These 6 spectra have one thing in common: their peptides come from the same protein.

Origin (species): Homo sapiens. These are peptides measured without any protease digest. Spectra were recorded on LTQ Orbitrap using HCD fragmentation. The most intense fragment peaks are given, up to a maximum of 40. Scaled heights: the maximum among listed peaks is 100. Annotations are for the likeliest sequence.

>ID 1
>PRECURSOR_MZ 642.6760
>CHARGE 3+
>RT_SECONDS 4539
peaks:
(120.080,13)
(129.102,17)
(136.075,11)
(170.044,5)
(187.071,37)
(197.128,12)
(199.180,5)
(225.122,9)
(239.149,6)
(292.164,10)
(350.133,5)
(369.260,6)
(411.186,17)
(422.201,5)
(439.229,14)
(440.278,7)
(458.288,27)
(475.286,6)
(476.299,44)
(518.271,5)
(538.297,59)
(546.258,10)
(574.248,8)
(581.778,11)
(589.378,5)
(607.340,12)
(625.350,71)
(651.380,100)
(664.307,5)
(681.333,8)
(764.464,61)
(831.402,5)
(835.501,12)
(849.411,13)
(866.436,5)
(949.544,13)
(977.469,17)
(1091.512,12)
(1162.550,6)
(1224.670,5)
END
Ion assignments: 120.080: immonium F; 136.075: immonium Y; 187.071: int GE; 197.128: a2; 225.122: b2; 292.164: int YK; 350.133: int GEY; 369.260: int LVR; 411.186: b4; 422.201: y3-NH3; 439.229: y3; 518.271: int KFQN; 538.297: y4; 546.258: b9 2+; 574.248: b5; 581.778: b10 2+; 651.380: y5; 764.464: y6; 831.402: b7-H2O; 835.501: y7; 849.411: b7; 949.544: y8; 977.469: b8; 1091.512: b9; 1162.550: b10; 1224.670: y10
Top hit: (pyro)-QLGEYKFQNALLVRYT 0.99

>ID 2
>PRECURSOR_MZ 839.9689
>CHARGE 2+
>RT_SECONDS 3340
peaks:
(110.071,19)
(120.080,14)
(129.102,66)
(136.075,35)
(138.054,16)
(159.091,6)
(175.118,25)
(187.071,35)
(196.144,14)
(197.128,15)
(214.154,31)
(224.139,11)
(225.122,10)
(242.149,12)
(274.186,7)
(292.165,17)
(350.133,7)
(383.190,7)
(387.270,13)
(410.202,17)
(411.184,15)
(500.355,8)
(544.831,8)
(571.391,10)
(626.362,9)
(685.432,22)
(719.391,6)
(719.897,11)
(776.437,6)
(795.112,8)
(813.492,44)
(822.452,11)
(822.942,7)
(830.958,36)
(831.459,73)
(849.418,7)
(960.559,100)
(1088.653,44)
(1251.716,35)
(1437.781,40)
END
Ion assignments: 120.080: immonium F; 136.075: immonium Y; 175.118: y1; 187.071: int GE; 214.154: a2; 224.139: b2-H2O; 225.122: b2-NH3; 242.149: b2; 274.186: y2; 292.165: int YK; 350.133: int GEY; 387.270: y3; 410.202: b4-H2O; 411.184: b4-NH3; 500.355: y4; 544.831: y9 2+; 571.391: y5; 626.362: y10 2+; 685.432: y6; 719.391: y12 2+; 813.492: y7; 830.958: p-H2O 2+; 831.459: p-NH3 2+; 849.418: b7-NH3; 960.559: y8; 1088.653: y9; 1251.716: y10; 1437.781: y12
Top hit: QLGEYKFQNALLVR 0.99

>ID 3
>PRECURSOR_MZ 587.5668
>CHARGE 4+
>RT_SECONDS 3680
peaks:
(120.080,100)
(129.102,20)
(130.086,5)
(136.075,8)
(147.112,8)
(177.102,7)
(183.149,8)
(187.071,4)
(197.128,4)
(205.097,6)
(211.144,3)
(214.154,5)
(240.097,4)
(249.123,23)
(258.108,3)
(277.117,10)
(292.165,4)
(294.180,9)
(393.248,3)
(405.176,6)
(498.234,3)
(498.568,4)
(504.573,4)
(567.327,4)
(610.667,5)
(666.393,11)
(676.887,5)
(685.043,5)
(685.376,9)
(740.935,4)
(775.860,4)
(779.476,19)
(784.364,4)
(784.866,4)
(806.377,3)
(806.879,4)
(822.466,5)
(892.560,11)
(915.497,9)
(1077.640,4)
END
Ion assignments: 120.080: immonium F; 129.102: y1-H2O; 130.086: y1-NH3; 136.075: immonium Y; 147.112: y1; 187.071: int GE; 240.097: int EQ-H2O; 249.123: a2; 258.108: int EQ; 277.117: b2; 292.165: int YK; 405.176: b3; 567.327: y4; 610.667: y15 3+; 666.393: y5; 676.887: y11 2+; 740.935: y12 2+; 779.476: y6; 822.466: y13 2+; 892.560: y7; 915.497: y15 2+; 1077.640: y9
Top hit: FEQLGEYKFQNALLVRYTK 0.99

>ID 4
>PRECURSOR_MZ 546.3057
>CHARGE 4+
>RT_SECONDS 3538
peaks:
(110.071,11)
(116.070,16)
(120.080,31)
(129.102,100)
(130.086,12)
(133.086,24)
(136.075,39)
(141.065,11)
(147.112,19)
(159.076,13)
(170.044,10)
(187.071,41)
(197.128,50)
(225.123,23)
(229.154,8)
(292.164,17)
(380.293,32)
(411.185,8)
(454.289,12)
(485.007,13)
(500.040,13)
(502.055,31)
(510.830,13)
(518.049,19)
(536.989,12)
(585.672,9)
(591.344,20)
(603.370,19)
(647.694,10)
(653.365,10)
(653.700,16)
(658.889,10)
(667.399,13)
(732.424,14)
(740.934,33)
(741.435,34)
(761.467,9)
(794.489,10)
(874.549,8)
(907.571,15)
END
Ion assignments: 120.080: immonium F; 129.102: y1-H2O; 130.086: y1-NH3; 136.075: immonium Y; 147.112: y1; 159.076: int GE-CO; 187.071: int GE; 197.128: a2; 225.123: b2; 292.164: int YK; 411.185: b4; 454.289: y7 2+; 510.830: y8 2+; 536.989: y13 3+; 591.344: y14 3+; 603.370: y10 2+; 653.365: y16 3+; 653.700: y16 3+ 13C; 658.889: y11-NH3 2+; 667.399: y11 2+; 732.424: y12-NH3 2+; 740.934: y12 2+; 741.435: y12 2+ 13C; 794.489: y6; 907.571: y7
Top hit: (pyro)-QLGEYKFQNALLVRYTKK 0.99

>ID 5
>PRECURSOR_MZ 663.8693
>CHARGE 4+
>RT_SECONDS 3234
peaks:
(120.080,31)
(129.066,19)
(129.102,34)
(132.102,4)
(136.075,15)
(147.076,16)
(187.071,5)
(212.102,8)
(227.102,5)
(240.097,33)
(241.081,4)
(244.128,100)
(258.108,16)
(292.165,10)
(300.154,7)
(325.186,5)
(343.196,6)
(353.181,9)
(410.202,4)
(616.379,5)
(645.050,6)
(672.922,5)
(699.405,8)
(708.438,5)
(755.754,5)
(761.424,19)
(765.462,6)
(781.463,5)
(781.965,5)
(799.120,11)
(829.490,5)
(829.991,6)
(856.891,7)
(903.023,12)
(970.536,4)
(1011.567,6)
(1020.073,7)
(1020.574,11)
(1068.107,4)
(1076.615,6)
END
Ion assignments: 120.080: immonium F; 129.066: y1-H2O; 136.075: immonium Y; 147.076: y1; 187.071: int GE; 227.102: y2-NH3; 240.097: b2-H2O; 241.081: b2-NH3; 244.128: y2; 258.108: b2; 292.165: int YK; 300.154: int LGE; 325.186: y3-H2O; 343.196: y3; 353.181: b3-H2O; 410.202: b4-H2O; 616.379: y10 2+; 645.050: y16 3+; 672.922: y11 2+; 699.405: y17 3+; 708.438: y12 2+; 761.424: y19 3+; 765.462: y13 2+; 799.120: y20 3+; 829.490: y14 2+; 829.991: y14 2+ 13C; 903.023: y15 2+
Top hit: EQLGEYKFQNALLVRYTKKVPQ 0.99

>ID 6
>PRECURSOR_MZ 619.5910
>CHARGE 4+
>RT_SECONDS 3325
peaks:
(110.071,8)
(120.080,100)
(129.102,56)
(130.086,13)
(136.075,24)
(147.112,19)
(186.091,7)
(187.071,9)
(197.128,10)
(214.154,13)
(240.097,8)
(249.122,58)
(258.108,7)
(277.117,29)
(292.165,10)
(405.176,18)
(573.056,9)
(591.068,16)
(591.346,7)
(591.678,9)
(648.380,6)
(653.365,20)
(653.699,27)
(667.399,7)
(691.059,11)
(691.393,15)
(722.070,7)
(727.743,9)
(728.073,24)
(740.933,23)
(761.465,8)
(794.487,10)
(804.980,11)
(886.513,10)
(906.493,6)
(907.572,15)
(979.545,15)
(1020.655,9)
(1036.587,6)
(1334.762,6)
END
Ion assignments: 120.080: immonium F; 129.102: y1-H2O; 130.086: y1-NH3; 136.075: immonium Y; 147.112: y1; 187.071: int GE; 240.097: int EQ-H2O; 249.122: a2; 258.108: int EQ; 277.117: b2; 292.165: int YK; 405.176: b3; 591.346: y14 3+; 591.678: y14 3+ 13C; 653.365: y16 3+; 653.699: y16 3+ 13C; 667.399: y11 2+; 691.059: y17 3+; 691.393: y17 3+ 13C; 740.933: y12 2+; 794.487: y6; 804.980: y13 2+; 886.513: y14 2+; 907.572: y7; 979.545: y16 2+; 1020.655: y8
Top hit: FEQLGEYKFQNALLVRYTKK 0.99

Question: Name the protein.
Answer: Albumin (ALB, P02768).

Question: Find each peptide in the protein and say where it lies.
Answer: FEQLGEYKFQNALLVRYTK (419-437), FEQLGEYKFQNALLVRYTKK (419-438), EQLGEYKFQNALLVRYTKKVPQ (420-441), QLGEYKFQNALLVR (421-434), QLGEYKFQNALLVRYT (421-436), QLGEYKFQNALLVRYTKK (421-438).

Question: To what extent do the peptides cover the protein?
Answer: Coverage by residue: 23 of 609 (4%).